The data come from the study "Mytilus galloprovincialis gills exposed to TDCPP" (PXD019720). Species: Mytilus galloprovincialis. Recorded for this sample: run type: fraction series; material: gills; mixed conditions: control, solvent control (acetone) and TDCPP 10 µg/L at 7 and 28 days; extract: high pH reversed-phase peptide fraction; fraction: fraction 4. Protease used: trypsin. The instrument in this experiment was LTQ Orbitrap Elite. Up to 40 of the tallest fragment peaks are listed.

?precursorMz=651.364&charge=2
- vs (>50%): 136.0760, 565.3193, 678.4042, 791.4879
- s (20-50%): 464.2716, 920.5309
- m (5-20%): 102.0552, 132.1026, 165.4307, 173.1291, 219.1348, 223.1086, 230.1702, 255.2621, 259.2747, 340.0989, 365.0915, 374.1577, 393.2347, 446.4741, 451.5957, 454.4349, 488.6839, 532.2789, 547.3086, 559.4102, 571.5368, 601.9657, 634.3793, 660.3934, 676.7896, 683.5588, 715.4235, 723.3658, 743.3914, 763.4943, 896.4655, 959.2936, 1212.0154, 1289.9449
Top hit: (tmt)-YATLLEYSL, probability 0.99
PTMs: a TMT 6/10/11-plex tag on the N-terminus | Calculated monoisotopic mass: 1300.7118 Da | Share of listed intensity explained: 67% | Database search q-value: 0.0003 | Neutral mass: 1300.713 Da | Residues the ladder does not order: none
Assigned peaks:
132.10	y1
219.13	y2
393.23	b1
464.27	b2
565.32	b3
678.40	b4
791.49	b5
920.53	b6
547.31	b3-H2O
660.39	b4-H2O
763.49	a5
102.06	imm E
136.08	imm Y
230.17	tag ion